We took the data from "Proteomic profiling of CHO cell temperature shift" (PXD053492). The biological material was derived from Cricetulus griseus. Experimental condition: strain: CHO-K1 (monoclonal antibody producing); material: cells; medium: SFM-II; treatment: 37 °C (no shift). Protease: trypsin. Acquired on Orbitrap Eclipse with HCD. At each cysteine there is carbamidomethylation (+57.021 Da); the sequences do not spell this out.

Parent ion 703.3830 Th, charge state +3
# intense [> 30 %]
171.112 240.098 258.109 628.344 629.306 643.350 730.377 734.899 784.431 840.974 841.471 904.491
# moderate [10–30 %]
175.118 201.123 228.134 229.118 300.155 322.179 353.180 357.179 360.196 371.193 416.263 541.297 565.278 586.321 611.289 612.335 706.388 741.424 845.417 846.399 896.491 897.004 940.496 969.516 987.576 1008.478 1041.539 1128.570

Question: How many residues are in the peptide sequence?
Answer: The peptide is 19 residues long.

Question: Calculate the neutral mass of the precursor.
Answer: That works out to 2107.127 Da: (m/z − 1.00728) × 3.

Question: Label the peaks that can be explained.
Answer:
y1 +R 175.118
y3 +LQ 416.263
y5 +PD 628.344
y6 +L 741.424
y7 +Y 904.491
y8 +H 1041.539
y9 +S 1128.570
y12^2 +GLL 706.388
y13^2 +G 734.899
y14^2 +V 784.431
y15^2 +L 840.974
y17^2 +EQ 969.516
b2 +AV 171.112
b3 +E 300.155
b5 +QL 541.297
y10-H2O^2 612.335
y16-NH3^2 896.491
internal LS 201.123
internal GGL 228.134
internal VE 229.118
internal EQ-H2O 240.098
internal EQ 258.109
internal EQL-H2O 353.180
internal VEQ 357.179
internal EQL 371.193
y15^2+i 841.471

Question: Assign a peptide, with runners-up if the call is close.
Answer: AVEQLVGGLLSHYLPDLQR, probability 99%

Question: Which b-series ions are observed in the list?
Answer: b2, b3 and b5.

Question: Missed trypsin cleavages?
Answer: None.

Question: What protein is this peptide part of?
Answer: Biogenesis of lysosome-related organelles complex 1 subunit 6 (Bloc1s6, G3HMD4), residues 48 to 66.